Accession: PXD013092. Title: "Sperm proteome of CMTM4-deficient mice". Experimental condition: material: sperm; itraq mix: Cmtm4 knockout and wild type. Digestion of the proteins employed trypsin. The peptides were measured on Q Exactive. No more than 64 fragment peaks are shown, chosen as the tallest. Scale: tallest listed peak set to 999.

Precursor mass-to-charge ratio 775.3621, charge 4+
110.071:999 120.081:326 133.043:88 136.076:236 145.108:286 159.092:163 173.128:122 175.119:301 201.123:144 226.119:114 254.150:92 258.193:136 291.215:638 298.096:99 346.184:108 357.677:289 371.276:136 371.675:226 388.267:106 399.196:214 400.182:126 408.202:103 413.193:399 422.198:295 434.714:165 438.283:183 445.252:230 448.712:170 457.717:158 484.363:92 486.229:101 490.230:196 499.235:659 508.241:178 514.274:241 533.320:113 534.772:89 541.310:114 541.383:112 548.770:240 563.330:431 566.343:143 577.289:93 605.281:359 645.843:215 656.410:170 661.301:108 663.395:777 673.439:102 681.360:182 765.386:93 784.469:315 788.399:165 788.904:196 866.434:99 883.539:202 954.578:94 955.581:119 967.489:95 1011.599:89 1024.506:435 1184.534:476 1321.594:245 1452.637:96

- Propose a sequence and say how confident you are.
  [iTRAQ4plex]-NSVC[Carbamidomethyl]HTATVIANSFMHC[Carbamidomethyl]GTTSDQFLR
Match confidence: 0.99
Other candidates: none close

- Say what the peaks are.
  110.071,immonium H
120.081,immonium F
133.043,immonium C(cam)
145.108,cleaved tag
173.128,int TV-CO
175.119,y1
201.123,int TV
298.096,int C[Carbamidomethyl]H
346.184,b2
371.675,b5++
413.193,b6-H2O++
422.198,b6++
445.252,b3
448.712,b7-H2O++
457.717,b7++
499.235,b8-H2O++
508.241,b8++
548.770,b9-H2O++
563.330,y4
577.289,a4
605.281,b4
661.301,y11++
765.386,y6
866.434,y7
967.489,y8
1024.506,y9
1184.534,y10
1321.594,y11
1452.637,y12